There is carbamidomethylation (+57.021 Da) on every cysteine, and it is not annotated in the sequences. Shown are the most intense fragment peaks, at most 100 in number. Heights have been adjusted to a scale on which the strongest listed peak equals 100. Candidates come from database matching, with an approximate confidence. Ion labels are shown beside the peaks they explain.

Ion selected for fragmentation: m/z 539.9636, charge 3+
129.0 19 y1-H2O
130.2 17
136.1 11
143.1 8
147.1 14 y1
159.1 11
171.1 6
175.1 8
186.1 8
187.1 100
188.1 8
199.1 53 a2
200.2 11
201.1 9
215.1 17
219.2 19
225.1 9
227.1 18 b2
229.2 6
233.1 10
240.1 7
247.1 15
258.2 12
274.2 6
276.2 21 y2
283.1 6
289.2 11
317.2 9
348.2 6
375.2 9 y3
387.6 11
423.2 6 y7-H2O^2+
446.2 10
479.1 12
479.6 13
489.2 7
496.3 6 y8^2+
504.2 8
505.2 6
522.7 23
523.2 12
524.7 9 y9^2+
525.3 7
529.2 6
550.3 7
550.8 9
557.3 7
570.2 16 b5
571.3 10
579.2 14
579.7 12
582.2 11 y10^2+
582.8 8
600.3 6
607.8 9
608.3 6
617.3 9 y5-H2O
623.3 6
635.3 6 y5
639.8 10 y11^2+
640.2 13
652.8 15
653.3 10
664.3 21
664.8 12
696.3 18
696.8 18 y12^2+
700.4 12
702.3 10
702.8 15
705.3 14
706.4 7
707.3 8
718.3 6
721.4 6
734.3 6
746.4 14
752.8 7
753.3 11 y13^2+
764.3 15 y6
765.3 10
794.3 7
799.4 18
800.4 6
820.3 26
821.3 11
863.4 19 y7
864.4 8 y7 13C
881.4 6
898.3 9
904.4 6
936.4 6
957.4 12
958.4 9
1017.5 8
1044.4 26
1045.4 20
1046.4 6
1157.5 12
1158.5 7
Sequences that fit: {"ILLDDGKVEM[Oxidation]LVEK": "99%"}
PTMs: oxidation on M10 | Molecular formula: C71H124N16O24S | Explained intensity: 23% | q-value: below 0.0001 | Protein's organism: Trichodesmium erythraeum | Order not fixed by the main ion series: M10-L11

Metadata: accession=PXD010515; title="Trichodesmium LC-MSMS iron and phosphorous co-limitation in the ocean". The biological source of the sample is Trichodesmium erythraeum IMS101. The sample: strain: IMS101. Protein digestion was performed with trypsin. Mass spectrometer used: Orbitrap Fusion. Expect fragment mass errors of up to 0.5 m/z.